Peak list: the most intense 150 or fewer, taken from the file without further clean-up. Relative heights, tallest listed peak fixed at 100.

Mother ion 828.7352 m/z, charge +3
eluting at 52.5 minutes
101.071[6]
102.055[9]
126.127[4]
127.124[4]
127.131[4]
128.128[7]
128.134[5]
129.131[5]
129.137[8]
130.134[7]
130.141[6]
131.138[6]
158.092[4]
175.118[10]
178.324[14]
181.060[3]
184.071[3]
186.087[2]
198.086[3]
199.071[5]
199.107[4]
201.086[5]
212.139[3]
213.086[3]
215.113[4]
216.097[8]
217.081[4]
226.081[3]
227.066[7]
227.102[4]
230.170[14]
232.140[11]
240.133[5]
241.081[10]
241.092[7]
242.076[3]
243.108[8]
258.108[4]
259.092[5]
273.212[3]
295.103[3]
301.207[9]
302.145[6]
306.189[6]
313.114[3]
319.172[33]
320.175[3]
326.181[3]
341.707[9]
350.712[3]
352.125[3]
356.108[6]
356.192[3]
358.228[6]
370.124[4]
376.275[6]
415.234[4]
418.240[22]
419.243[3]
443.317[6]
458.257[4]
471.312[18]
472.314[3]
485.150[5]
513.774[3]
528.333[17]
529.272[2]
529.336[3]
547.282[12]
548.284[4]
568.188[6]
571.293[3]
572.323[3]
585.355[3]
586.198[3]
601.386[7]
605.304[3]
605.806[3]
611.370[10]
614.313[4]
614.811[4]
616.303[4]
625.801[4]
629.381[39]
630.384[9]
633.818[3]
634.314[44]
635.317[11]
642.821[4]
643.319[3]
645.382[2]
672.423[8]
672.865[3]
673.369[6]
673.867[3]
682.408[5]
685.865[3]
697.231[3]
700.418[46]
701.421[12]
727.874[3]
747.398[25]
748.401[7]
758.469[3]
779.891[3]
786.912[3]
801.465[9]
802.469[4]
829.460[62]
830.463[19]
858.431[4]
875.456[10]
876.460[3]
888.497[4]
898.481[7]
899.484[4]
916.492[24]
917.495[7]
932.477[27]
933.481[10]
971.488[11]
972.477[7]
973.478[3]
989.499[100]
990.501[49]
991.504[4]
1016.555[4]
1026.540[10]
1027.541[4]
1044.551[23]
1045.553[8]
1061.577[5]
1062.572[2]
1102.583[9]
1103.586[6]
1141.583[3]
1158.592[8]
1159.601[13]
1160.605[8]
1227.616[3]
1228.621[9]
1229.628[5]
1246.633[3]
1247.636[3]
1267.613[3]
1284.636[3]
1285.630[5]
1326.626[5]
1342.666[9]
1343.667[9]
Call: (tmt)-AGLGTAESQNS(ph)GLGGQLSEVSGR (99%)
Error: -0.7 ppm; Matched intensity: 73%; Bonds covered: 21 of 22; Protein match: Synaptopodin 2-like protein (Synpo2l, Q8BWB1); Organism: Mus musculus
Fragment ions: 101.071 (Q immonium); 102.055 (E immonium); 126.127 (tag reporter); 127.124 (tag reporter); 127.131 (tag reporter); 128.128 (tag reporter); 128.134 (tag reporter); 129.131 (tag reporter); 129.137 (tag reporter); 130.134 (tag reporter); 130.141 (tag reporter); 131.138 (tag reporter); 158.092 (y1-NH3); 175.118 (y1); 186.087 (int(GQ)); 198.086 (int(SQ-H2O)); 199.071 (int(ES-H2O)); 201.086 (int(AE)); 215.113 (y2-NH3); 216.097 (int(SQ)); 217.081 (int(ES)); 230.170 (tag ion); 232.140 (y2); 243.108 (int(QN)); 273.212 (a1); 301.207 (b1); 302.145 (y3-NH3); 319.172 (y3); 320.175 (y3 M+1); 356.192 (int(LGGQ)); 358.228 (b2); 418.240 (y4); 419.243 (y4 M+1); 443.317 (a3); 471.312 (b3); 472.314 (b3 M+1); 528.333 (b4); 529.272 (y5-H2O); 529.336 (b4 M+1); 547.282 (y5); 548.284 (y5 M+1); 601.386 (a5); 611.370 (b5-H2O); 614.811 (y13-H3PO4^2); 616.303 (y6-H2O); 629.381 (b5); 630.384 (b5 M+1); 634.314 (y6); 635.317 (y6 M+1); 672.423 (a6); 682.408 (b6-H2O); 700.418 (b6); 701.421 (b6 M+1); 747.398 (y7); 748.401 (y7 M+1); 858.431 (y8-NH3); 875.456 (y8); 876.460 (y8 M+1); 888.497 (a8); 898.481 (b8-H2O); 899.484 (b8-H2O M+1); 916.492 (b8); 917.495 (b8 M+1); 932.477 (y9); 933.481 (y9 M+1); 971.488 (y10-H2O); 972.477 (y10-NH3); 973.478 (y10-NH3 M+1); 989.499 (y10); 990.501 (y10 M+1); 991.504 (y10 M+2); 1016.555 (a9); 1026.540 (b9-H2O); 1027.541 (b9-H2O M+1); 1044.551 (b9); 1045.553 (b9 M+1); 1102.583 (y11); 1103.586 (y11 M+1); 1158.592 (b10); 1159.601 (y12); 1160.605 (y12 M+1); 1227.616 (b11-H3PO4); 1228.621 (y13-H3PO4); 1229.628 (y13-H3PO4 M+1); 1284.636 (b12-H3PO4); 1342.666 (y14-H3PO4); 1343.667 (y14-H3PO4 M+1)

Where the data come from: Sample: Mus musculus. Conditions of this sample: strain: C57BL/6J; material: quadriceps muscle; extract: TiO2 phosphopeptide enrichment (acetyl-lysine flow-through); sex: female; mixed groups: young, aged, aged + Corylin, pooled reference. Digestion enzyme: trypsin. The experiment used Orbitrap Fusion Lumos as its mass spectrometer.